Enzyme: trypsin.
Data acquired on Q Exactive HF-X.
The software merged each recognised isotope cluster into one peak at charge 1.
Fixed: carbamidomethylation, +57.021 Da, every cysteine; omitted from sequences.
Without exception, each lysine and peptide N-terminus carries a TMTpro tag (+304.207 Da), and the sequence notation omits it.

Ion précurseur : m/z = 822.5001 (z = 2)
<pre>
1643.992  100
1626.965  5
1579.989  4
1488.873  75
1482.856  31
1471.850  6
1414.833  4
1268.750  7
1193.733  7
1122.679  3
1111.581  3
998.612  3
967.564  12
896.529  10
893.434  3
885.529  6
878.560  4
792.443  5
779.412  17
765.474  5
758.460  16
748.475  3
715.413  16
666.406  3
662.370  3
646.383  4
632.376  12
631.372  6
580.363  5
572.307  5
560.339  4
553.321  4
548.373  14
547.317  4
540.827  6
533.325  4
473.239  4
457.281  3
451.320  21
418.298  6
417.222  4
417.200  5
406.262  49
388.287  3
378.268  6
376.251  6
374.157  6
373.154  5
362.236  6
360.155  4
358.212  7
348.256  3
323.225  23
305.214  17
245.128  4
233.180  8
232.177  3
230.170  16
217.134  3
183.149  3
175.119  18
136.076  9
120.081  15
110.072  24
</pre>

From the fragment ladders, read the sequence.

The neutral mass is 1642.986 Da for the 2+ precursor at m/z 822.5001.

y series from the C-terminal end, starting value H2O + H+ (19.018):
y1 175.119: +156.101 = R
y(n) 748.475: +573.356 = a gap, not read here
y(n) 885.529: +137.054 = H
y(n) 998.612: +113.083 = L/I
y(n) 1268.750: +270.138 = a gap that fits N + R (order open)
MH+ minus the last y ion: 375.24 = A with the terminal +304.21

b ladder from the N-terminus, baseline proton = 1.007:
b1 376.251: +375.244 = A with the terminal +304.21
b3 547.317: +171.066 = a gap that fits G + N (order open)
b4 646.383: +99.066 = V
b6 896.529: +250.146 = a gap that fits H + L/I (order open)
b7 967.564: +71.035 = A
b9 1193.733: +226.169 = a mass that would fit L/I + L/I
MH+ - H2O - last b ion: 432.25 = a gap, not read here

b 1193.733 plus y 175.119 differs from the neutral mass plus two protons by 276.15 = a gap that fits L/I + Y (order open)

These steps get as far as A(171.066 Da)VLHA(226.169 Da)(276.15 Da)R, leaving the gaps open. Leu and Ile weigh the same, so both are written L.

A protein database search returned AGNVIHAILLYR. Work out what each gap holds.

The gap of 171.066 is GN, calculated 171.064.
The gap of 226.169 is IL, calculated 226.168.
The gap of 276.15 is LY, calculated 276.147.
Whole peptide: calculated 1642.984 Da, measured 1642.986.

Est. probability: 0.99
Labelled peaks: {"imm(H)": 110.072, "imm(Y)": 136.076, "y1": 175.119, "whole tag": 305.214, "a1": 348.256, "b1": 376.251, "b8++": 540.827, "b3": 547.317, "b4": 646.383, "y6": 748.475, "y7": 885.529, "b6": 896.529, "b7": 967.564, "y8": 998.612, "b9": 1193.733, "y11": 1268.750, "parent": 1643.992}